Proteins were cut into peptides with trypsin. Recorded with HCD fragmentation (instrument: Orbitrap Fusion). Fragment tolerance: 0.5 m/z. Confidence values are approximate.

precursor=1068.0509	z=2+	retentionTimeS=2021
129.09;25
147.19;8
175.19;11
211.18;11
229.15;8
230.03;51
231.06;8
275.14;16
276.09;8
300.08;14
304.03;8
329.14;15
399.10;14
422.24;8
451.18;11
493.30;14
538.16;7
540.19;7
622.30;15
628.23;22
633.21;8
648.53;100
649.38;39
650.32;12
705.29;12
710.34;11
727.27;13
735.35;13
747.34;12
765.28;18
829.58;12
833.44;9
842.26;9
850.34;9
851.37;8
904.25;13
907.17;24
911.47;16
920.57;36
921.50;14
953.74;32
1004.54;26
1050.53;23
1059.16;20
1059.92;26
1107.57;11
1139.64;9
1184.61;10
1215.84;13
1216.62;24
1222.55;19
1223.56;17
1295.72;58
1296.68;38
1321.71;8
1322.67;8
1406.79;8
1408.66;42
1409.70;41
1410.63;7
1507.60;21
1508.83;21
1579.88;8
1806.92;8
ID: TQVNNAVSVDEKDIEAFKK (prob. 99%)
Theoretical neutral mass: 2134.0906 Da
Matched intensity: 43%
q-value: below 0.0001
Observed mass: 2134.087 Da
Order not fixed by the main ion series: T1-Q2, N4-A6, E11-K12
Assignments: {"y1": 147.19, "y2": 275.14, "y3": 422.24, "y4": 493.30, "y5": 622.30, "y6": 735.35, "y7": 850.34, "y9": 1107.57, "y10": 1222.55, "y11": 1321.71, "y12": 1408.66, "y12²⁺": 705.29, "y13": 1507.60, "y16": 1806.92, "y17²⁺": 953.74, "b2": 230.03, "b3": 329.14, "b6": 628.23, "b7": 727.27, "y1-H2O": 129.09, "y7-NH3": 833.44, "b5-NH3": 540.19, "b7-NH3": 710.34, "p-H2O²⁺": 1059.16, "p-NH3²⁺": 1059.92, "y10+i": 1223.56, "y11+i": 1322.67, "y12+i": 1409.70}